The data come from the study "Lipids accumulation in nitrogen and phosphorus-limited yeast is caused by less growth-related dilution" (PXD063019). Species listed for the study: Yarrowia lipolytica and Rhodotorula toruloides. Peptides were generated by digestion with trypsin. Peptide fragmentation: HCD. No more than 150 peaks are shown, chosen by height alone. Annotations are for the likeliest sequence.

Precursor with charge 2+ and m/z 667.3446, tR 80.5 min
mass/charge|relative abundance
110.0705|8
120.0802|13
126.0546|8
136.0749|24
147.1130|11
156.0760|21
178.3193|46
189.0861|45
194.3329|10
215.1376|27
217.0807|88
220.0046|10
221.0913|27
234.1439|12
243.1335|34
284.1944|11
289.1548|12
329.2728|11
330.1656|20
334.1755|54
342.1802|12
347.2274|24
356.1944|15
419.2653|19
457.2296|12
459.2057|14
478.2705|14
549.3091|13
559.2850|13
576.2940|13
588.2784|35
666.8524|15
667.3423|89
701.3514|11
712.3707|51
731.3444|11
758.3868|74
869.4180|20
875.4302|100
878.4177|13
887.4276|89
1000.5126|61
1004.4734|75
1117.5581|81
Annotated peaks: 156.0760 = y1 +H, 356.1944 = y3 +TV, 588.2784 = y5 +MT, 758.3868 = y7 +GL, 887.4276 = y8 +E, 1000.5126 = y9 +I, 221.0913 = b2 +YG, 334.1755 = b3 +I, 576.2940 = b5 +IE, 342.1802 = y6-H2O 2+, 869.4180 = y8-H2O, 667.3423 = precursor 2+, 284.1944 = int. GII, 110.0705 = H immonium, 136.0749 = Y immonium
Ranked matches:
- YGIIEGLMTTVH | 0.99
Theoretical neutral mass: 1332.6748 Da
Share of listed intensity explained: 40%
Bond coverage: 7 of 11
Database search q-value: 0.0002
Organism: Yarrowia lipolytica
Specificity: one end was not made by the enzyme